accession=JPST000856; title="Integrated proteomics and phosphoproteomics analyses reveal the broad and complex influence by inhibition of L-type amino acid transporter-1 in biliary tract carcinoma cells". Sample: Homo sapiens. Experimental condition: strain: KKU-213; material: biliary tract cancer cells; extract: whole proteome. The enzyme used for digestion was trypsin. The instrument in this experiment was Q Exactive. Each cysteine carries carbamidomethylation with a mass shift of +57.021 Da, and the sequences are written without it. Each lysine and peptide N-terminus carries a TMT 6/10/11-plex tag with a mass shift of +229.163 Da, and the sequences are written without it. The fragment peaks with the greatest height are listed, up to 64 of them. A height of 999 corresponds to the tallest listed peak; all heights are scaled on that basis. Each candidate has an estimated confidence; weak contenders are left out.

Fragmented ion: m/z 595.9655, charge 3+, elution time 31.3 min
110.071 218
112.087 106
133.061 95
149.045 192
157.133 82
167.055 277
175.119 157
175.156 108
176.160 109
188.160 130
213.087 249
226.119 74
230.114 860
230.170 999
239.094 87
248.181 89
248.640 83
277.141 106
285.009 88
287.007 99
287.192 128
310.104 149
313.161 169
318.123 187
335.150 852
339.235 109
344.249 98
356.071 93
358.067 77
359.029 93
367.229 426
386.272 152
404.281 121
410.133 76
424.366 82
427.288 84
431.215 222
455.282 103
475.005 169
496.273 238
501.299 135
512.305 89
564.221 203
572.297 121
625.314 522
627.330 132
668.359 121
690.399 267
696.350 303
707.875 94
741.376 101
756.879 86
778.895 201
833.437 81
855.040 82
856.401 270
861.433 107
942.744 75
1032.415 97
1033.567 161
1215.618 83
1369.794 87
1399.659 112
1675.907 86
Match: HEEAPGHRPTTNPN [99%]
PTMs: only the fixed ones
Share of listed intensity explained: 43%
Cleavages seen: 7 of 13
Protein match: Cysteine and glycine-rich protein 1 (CSRP1, P21291)
Residues: 92-105
Species: Homo sapiens
Measured neutral mass: 1784.875 Da
Specificity: one end was not made by the enzyme
Annotated peaks:
H immonium 110.071
R-17 immonium 112.087
y1 133.061
y2-17 213.087
APG internal 226.119
y2 230.114
intact tag 230.170
b2^2 248.640
b3^2 313.161
a1 339.235
b1 367.229
b2 496.273
b8^2 572.297
b3 625.314
a4 668.359
b4 696.350
b12^2 778.895